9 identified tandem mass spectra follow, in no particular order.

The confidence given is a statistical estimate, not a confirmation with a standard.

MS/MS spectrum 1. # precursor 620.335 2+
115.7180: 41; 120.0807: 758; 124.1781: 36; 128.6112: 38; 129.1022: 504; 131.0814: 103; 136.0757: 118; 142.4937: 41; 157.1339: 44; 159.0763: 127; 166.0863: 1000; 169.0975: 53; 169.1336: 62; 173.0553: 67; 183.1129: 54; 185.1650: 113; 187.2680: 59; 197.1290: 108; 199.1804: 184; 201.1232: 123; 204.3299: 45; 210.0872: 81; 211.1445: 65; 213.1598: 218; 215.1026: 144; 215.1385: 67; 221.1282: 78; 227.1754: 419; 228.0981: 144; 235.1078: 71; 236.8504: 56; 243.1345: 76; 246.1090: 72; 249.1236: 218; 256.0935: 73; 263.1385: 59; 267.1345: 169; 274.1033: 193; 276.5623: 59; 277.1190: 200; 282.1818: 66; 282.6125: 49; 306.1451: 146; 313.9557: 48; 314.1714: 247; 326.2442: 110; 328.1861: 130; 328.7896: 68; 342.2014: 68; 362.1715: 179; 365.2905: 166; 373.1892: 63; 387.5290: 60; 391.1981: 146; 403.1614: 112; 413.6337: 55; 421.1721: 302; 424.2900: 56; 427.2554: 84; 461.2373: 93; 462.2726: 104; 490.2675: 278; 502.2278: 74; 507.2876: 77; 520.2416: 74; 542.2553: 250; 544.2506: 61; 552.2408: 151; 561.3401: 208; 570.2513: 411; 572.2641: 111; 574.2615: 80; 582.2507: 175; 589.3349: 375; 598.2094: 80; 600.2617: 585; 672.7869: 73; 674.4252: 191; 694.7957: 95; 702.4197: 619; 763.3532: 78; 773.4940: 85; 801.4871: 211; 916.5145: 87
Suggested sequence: KFDVVLVDGTF
ID confidence: 0.99
Annotated peaks: {"120.08": "imm(F)", "166.09": "y1", "249.12": "y2-H2O", "256.09": "int DGT-H2O", "267.13": "y2", "274.10": "int DGT", "306.15": "y3-H2O", "314.17": "int DVV", "328.19": "int LVD", "362.17": "int FDV", "373.19": "b3-H2O", "391.20": "b3", "421.17": "y4-H2O", "427.26": "int DVVL", "461.24": "int FDVV", "462.27": "a4", "490.27": "b4", "520.24": "y5-H2O", "561.34": "a5", "589.33": "b5", "674.43": "a6", "702.42": "b6", "773.49": "a7", "801.49": "b7", "916.51": "b8"}

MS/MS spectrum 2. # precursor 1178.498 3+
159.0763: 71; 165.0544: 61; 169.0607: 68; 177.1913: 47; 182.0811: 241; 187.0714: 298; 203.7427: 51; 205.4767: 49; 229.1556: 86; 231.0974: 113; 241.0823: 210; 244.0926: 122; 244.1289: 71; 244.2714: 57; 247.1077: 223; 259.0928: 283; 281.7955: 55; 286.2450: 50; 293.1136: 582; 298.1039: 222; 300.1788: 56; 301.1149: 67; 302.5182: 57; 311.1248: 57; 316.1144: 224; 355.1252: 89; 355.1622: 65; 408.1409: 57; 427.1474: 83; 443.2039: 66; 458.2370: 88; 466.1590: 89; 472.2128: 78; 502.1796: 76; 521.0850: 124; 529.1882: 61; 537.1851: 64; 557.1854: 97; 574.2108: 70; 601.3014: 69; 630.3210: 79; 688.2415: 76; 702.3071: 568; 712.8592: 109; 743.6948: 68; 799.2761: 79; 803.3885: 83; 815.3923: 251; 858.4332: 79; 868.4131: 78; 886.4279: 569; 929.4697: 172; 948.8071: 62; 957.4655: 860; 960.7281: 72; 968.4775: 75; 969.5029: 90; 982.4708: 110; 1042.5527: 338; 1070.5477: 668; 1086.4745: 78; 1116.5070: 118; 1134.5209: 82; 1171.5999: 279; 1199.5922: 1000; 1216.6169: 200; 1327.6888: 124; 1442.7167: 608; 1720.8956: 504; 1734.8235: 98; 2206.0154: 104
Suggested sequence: TEAREDLAALEKDYEEVGADSNEGGEEEGEEY
ID confidence: 0.90
Annotated peaks: {"159.08": "int AD-CO", "182.08": "y1", "187.07": "int AD", "231.10": "b2", "241.08": "int EE-H2O", "244.09": "int NE", "244.13": "int KD", "259.09": "int EE", "293.11": "y2-H2O", "298.10": "int GEE-H2O", "301.11": "int NEG", "311.12": "y2", "316.11": "int GEE", "408.14": "int DYE", "458.24": "b4", "472.21": "int ARED", "537.19": "int DYEE", "702.31": "b6", "712.86": "b13-H2O++", "803.39": "b14++", "815.39": "b7", "858.43": "a8", "868.41": "b8-H2O", "886.43": "b8", "929.47": "a9", "957.47": "b9", "1042.55": "a10", "1070.55": "b10", "1171.60": "a11", "1199.59": "b11", "1327.69": "b12", "1442.72": "b13", "1734.82": "b15", "2206.02": "b20"}

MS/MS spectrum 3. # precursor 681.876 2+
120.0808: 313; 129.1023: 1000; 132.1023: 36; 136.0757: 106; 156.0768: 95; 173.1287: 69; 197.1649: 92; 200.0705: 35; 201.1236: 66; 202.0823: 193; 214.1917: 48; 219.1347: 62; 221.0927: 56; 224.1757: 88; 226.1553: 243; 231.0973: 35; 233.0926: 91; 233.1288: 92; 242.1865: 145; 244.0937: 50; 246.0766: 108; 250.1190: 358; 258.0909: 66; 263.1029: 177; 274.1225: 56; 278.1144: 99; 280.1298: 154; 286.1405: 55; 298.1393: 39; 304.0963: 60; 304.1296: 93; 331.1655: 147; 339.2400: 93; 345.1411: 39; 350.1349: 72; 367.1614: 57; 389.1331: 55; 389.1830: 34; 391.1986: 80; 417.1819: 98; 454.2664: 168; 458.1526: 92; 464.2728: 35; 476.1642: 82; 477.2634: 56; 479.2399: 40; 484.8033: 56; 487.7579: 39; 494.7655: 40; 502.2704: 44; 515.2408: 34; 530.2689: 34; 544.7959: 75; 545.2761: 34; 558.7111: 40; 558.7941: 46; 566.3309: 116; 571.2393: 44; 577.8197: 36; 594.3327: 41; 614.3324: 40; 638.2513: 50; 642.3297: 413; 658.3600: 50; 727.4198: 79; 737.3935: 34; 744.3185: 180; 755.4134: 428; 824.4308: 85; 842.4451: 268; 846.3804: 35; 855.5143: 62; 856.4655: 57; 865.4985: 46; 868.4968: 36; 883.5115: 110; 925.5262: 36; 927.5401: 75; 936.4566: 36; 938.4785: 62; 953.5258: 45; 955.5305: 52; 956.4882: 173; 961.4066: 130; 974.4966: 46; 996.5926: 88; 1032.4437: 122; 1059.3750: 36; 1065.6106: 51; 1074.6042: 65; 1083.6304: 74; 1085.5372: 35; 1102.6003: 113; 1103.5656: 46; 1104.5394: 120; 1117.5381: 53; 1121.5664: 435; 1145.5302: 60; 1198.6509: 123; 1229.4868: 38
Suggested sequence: KIPKIDGMLSNF
ID confidence: 0.90
Annotated peaks: {"120.08": "imm(F)", "214.19": "a2", "224.18": "b2-H2O", "242.19": "b2", "263.10": "y2-NH3", "280.13": "y2", "286.14": "int IDG", "304.10": "int DGM", "339.24": "b3", "350.13": "y3-NH3", "367.16": "y3", "389.18": "int GMLS", "417.18": "int IDGM", "454.27": "int PKID", "642.33": "int PKIDGM", "855.51": "a8", "865.50": "b8-H2O", "883.51": "b8", "996.59": "b9", "1065.61": "b10-H2O", "1083.63": "b10", "1103.57": "y10-H2O", "1104.54": "y10-NH3", "1121.57": "y10"}

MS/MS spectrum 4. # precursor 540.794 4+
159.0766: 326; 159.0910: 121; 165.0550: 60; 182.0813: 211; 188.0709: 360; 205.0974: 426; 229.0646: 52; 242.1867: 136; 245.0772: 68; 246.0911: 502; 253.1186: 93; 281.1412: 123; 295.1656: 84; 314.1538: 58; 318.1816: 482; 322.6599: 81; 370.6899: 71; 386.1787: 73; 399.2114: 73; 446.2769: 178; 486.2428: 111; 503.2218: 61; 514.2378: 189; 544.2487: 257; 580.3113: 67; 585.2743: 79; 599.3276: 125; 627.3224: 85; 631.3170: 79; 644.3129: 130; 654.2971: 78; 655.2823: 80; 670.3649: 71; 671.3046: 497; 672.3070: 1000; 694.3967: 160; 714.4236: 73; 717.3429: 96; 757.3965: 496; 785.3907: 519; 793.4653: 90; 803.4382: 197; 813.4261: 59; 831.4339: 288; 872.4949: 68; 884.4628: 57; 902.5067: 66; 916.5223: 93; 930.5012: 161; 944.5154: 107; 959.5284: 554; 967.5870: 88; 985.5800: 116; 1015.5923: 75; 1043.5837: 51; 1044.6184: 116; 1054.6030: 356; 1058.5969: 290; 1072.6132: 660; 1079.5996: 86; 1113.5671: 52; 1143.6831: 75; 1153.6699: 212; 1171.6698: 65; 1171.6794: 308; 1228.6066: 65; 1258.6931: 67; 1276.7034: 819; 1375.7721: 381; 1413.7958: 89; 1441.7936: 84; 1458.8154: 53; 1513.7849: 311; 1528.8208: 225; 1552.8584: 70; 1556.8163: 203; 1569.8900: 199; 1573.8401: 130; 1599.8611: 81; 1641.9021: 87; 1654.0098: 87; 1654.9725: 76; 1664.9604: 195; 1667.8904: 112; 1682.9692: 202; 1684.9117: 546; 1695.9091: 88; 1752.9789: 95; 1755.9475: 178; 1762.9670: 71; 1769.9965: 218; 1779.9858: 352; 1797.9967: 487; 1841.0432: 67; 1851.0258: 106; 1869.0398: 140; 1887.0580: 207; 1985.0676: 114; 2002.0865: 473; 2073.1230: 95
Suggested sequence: SADNRQIVSGSRDKSIKLW
ID confidence: 0.99
Annotated peaks: {"159.08": "b2", "159.09": "imm(W)", "205.10": "y1", "318.18": "y2", "386.18": "int DNR", "399.21": "int NRQ", "446.28": "y3", "514.24": "int DNRQ", "544.25": "b5", "627.32": "b12-H2O++", "644.31": "a6", "654.30": "b6-H2O", "655.28": "b6-NH3", "672.31": "b6", "757.40": "a7", "785.39": "b7", "872.49": "y7-NH3", "884.46": "b8", "1171.67": "y10-H2O", "1258.69": "y11-H2O", "1276.70": "y11", "1375.77": "y12", "1869.04": "y16-H2O", "1887.06": "y16", "1985.07": "y17-NH3", "2002.09": "y17", "2073.12": "y18"}

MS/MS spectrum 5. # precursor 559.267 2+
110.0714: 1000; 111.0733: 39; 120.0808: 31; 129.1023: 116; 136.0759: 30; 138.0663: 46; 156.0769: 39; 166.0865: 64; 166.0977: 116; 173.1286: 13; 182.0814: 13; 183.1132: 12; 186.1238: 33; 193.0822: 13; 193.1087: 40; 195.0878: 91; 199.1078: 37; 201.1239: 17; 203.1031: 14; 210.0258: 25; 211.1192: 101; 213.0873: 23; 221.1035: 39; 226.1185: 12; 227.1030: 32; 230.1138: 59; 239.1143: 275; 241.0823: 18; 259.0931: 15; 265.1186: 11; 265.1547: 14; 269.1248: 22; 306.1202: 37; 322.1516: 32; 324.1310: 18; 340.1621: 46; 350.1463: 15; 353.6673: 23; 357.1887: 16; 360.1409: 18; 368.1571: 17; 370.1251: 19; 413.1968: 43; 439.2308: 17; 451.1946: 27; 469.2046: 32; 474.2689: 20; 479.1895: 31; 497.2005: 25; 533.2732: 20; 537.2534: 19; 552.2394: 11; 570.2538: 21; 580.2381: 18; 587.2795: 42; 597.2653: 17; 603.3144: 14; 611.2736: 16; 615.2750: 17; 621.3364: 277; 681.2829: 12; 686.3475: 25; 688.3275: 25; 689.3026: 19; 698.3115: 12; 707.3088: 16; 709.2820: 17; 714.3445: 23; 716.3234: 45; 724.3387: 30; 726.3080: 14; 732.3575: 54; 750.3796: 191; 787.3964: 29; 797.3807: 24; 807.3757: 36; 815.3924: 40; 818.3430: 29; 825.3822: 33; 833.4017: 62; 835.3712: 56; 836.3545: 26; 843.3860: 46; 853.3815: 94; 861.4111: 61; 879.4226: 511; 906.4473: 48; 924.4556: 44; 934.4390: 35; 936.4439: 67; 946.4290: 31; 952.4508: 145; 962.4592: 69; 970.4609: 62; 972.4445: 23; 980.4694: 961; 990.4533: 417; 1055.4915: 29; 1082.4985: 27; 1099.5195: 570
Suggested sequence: HTEEAREVF
ID confidence: 0.99
Annotated peaks: {"110.07": "imm(H)", "111.07": "imm(H) M+1", "120.08": "imm(F)", "166.09": "y1", "211.12": "a2", "221.10": "b2-H2O", "239.11": "b2", "241.08": "int EE-H2O", "259.09": "int EE", "265.15": "y2", "340.16": "a3", "350.15": "b3-H2O", "353.67": "b6-H2O++", "357.19": "int EAR", "360.14": "int TEE", "368.16": "b3", "469.20": "a4", "479.19": "b4-H2O", "497.20": "b4", "533.27": "y4-NH3", "621.34": "y5", "707.31": "b6-NH3", "724.34": "b6", "750.38": "y6", "825.38": "a7", "835.37": "b7-H2O", "836.35": "b7-NH3", "853.38": "b7", "861.41": "y7-H2O", "879.42": "y7", "924.46": "a8", "934.44": "b8-H2O", "952.45": "b8", "962.46": "y8-H2O", "980.47": "y8"}

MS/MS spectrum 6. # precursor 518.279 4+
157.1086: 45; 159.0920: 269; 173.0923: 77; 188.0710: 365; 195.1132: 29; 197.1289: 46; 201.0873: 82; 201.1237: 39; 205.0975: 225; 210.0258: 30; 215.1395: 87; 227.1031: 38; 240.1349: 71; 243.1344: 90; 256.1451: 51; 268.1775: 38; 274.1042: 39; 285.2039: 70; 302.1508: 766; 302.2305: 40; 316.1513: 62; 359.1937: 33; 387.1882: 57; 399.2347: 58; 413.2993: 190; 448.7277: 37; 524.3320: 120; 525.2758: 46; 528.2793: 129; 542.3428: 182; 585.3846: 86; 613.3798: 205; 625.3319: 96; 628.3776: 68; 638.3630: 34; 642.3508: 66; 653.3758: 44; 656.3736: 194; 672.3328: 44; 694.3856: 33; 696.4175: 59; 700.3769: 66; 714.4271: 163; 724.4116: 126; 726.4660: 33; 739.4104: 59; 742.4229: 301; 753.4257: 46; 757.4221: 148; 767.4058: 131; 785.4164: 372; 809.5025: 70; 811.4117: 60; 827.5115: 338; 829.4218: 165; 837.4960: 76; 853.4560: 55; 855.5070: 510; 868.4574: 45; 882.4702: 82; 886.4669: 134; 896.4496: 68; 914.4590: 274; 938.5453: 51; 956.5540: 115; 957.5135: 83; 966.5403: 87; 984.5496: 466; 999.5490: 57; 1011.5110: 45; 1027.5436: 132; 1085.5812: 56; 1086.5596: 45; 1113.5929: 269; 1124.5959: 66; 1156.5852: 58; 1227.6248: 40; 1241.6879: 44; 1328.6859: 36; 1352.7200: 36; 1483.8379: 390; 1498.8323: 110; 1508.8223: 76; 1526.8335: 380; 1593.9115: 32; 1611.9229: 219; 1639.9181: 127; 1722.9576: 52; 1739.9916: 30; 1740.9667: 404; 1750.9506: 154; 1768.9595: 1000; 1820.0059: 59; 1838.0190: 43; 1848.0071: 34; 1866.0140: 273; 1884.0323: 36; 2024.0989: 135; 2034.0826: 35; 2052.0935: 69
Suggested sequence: RKKEAELEEKERLEPW
ID confidence: 0.99
Annotated peaks: {"159.09": "imm(W)", "173.09": "int EA-CO", "201.09": "int EA", "205.10": "y1", "215.14": "int EL-CO", "227.10": "int EP", "243.13": "int EL", "268.18": "b2-NH3", "285.20": "b2", "302.15": "y2", "387.19": "int EEK", "399.23": "int ERL", "413.30": "b3", "524.33": "b4-H2O", "528.28": "int ERLE", "542.34": "b4", "585.38": "a5", "613.38": "b5", "700.38": "y5", "714.43": "a6", "724.41": "b6-H2O", "742.42": "b6", "811.41": "y6-H2O", "827.51": "a7", "829.42": "y6", "837.50": "b7-H2O", "855.51": "b7", "956.55": "a8", "957.51": "y7", "966.54": "b8-H2O", "984.55": "b8", "1086.56": "y8", "1113.59": "b9", "1241.69": "b10", "1328.69": "y10", "1352.72": "b11-H2O", "1498.83": "a12", "1508.82": "b12-H2O", "1526.83": "b12", "1611.92": "a13", "1639.92": "b13", "1740.97": "a14", "1750.95": "b14-H2O", "1768.96": "b14", "1838.02": "a15", "1848.01": "b15-H2O", "1866.01": "b15"}

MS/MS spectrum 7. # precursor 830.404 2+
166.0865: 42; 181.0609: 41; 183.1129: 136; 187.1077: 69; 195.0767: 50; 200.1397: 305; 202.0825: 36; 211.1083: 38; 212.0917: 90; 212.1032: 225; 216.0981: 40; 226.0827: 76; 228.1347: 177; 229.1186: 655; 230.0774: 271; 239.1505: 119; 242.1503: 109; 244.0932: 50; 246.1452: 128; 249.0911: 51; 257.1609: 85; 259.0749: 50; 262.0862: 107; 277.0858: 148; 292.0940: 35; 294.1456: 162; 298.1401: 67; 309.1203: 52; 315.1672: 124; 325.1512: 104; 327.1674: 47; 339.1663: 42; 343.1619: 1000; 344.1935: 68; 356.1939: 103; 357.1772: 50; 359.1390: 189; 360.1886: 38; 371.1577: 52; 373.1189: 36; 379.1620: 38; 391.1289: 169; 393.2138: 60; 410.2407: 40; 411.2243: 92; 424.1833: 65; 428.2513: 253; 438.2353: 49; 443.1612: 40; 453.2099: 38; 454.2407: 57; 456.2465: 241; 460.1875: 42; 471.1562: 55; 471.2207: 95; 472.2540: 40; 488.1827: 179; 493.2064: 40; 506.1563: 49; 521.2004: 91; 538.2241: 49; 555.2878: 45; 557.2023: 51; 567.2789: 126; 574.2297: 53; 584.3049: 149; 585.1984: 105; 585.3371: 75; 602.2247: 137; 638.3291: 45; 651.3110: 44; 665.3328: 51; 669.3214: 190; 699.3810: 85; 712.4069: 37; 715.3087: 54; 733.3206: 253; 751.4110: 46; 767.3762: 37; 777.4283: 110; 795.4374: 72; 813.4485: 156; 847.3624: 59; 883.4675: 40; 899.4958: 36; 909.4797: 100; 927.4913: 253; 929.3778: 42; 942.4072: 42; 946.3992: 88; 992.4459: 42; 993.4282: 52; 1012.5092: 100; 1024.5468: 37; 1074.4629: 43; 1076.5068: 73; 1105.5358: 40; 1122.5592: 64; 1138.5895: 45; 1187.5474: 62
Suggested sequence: IDNLQKTNPNM[Oxidation]ENL
ID confidence: 0.99
Annotated peaks: {"211.11": "b2-H2O", "228.13": "y2-H2O", "229.12": "b2", "246.15": "y2", "315.17": "a3", "325.15": "b3-H2O", "343.16": "b3", "344.19": "int KTN", "356.19": "int NLQ", "357.18": "y3-H2O", "359.14": "int PNM[Oxidation]", "373.12": "int NM[Oxidation]E-H2O", "391.13": "int NM[Oxidation]E", "428.25": "a4", "438.24": "b4-H2O", "456.25": "b4", "471.22": "int DNLQ", "472.25": "int QKTN", "488.18": "int PNM[Oxidation]E", "567.28": "b5-NH3", "584.30": "b5", "602.22": "int PNM[Oxidation]EN", "669.32": "y6-CH4SO", "712.41": "b6", "715.31": "y6-H2O", "733.32": "y6", "795.44": "b7-H2O", "813.45": "b7", "847.36": "y7", "899.50": "a8", "909.48": "b8-H2O", "927.49": "b8", "1012.51": "y9-CH4SO", "1024.55": "b9", "1076.51": "y9", "1138.59": "b10", "1187.55": "y10-NH3"}

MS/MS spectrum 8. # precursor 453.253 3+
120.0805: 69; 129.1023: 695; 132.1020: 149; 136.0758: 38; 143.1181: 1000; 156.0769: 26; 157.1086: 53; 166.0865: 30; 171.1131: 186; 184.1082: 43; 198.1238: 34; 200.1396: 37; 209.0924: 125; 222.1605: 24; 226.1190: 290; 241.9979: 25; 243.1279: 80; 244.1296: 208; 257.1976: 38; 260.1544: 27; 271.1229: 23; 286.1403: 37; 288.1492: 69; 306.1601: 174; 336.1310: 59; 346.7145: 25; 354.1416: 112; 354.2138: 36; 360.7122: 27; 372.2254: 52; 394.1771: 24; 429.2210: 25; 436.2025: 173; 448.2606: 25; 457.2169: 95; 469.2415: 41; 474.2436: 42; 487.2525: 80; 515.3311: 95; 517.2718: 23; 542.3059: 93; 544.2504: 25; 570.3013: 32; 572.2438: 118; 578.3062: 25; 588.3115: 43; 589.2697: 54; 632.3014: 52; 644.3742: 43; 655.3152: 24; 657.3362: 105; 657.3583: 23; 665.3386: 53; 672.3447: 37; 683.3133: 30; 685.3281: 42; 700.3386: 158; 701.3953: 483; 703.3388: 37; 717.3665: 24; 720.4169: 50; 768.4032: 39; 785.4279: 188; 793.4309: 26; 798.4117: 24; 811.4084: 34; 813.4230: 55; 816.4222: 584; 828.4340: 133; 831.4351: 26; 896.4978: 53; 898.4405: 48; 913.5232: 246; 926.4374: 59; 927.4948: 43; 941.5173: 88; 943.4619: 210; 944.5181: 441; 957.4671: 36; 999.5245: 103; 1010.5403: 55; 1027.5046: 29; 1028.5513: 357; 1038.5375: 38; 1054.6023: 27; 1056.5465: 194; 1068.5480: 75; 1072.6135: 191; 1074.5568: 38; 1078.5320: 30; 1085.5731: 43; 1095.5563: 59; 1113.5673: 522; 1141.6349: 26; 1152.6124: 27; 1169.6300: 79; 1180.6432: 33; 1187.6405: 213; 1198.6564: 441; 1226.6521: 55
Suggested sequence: GLDKKDGERNIL
ID confidence: 0.99
Annotated peaks: {"132.10": "y1", "143.12": "a2", "171.11": "b2", "286.14": "b3", "372.23": "int DKK", "457.22": "int GERN", "487.25": "int DKKD", "515.33": "y4", "644.37": "y5", "657.36": "b6", "701.40": "y6", "798.41": "y7-H2O", "816.42": "y7", "927.49": "y8-NH3", "944.52": "y8", "999.52": "b9", "1054.60": "y9-H2O", "1072.61": "y9", "1085.57": "a10", "1095.56": "b10-H2O", "1113.57": "b10", "1169.63": "y10-H2O", "1187.64": "y10", "1198.66": "a11", "1226.65": "b11"}

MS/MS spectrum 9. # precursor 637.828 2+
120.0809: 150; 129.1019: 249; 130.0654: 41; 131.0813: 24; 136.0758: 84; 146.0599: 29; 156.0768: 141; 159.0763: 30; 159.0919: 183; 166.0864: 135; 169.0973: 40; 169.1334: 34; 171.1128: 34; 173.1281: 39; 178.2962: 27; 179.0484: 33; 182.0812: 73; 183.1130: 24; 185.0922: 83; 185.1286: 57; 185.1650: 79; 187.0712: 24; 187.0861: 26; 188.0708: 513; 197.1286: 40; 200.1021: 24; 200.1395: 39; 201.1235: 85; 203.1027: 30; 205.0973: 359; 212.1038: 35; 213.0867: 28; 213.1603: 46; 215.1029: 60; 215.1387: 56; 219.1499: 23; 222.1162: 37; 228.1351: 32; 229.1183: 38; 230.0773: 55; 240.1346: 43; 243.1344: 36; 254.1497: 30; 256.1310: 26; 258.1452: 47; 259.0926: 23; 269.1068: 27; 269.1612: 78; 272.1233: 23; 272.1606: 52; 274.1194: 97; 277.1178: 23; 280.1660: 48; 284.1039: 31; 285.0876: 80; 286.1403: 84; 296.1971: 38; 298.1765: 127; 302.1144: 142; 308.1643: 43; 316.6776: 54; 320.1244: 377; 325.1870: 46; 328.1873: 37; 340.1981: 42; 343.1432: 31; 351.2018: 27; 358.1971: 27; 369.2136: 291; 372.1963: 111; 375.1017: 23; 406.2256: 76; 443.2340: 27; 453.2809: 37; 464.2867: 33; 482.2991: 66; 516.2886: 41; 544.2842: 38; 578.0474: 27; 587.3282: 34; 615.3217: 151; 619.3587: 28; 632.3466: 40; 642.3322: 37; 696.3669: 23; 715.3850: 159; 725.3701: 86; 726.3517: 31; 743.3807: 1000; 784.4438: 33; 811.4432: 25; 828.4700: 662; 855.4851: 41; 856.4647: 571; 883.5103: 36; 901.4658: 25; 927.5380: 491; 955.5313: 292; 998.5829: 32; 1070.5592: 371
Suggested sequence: TGGRATAQIVDW
ID confidence: 0.99
Annotated peaks: {"131.08": "a2", "159.08": "b2", "159.09": "imm(W)", "187.09": "y1-H2O", "205.10": "y1", "302.11": "y2-H2O", "308.16": "b7++", "320.12": "y2", "328.19": "int IVD", "372.20": "b4", "443.23": "b5", "516.29": "a6", "544.28": "b6", "587.33": "a7", "615.32": "b7", "715.39": "a8", "725.37": "b8-H2O", "726.35": "b8-NH3", "743.38": "b8", "828.47": "a9", "856.46": "b9", "927.54": "a10", "955.53": "b10", "1070.56": "b11"}

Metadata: Biological source: Caenorhabditis elegans. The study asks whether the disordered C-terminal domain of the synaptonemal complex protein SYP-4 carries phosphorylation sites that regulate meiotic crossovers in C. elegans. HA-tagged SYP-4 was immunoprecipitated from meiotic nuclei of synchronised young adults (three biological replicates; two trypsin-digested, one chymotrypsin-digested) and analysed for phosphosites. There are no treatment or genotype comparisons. Meiotic nuclei isolated from young adults; anti-HA immunoprecipitation of SYP-4::HA, SDS-PAGE, in-gel trypsin or chymotrypsin digestion; nanoLC C18 (HSS T3) coupled to Orbitrap Fusion Lumos, positive mode, data-dependent MS/MS; Mascot search with phospho (STY). Cleavage enzyme: chymotrypsin.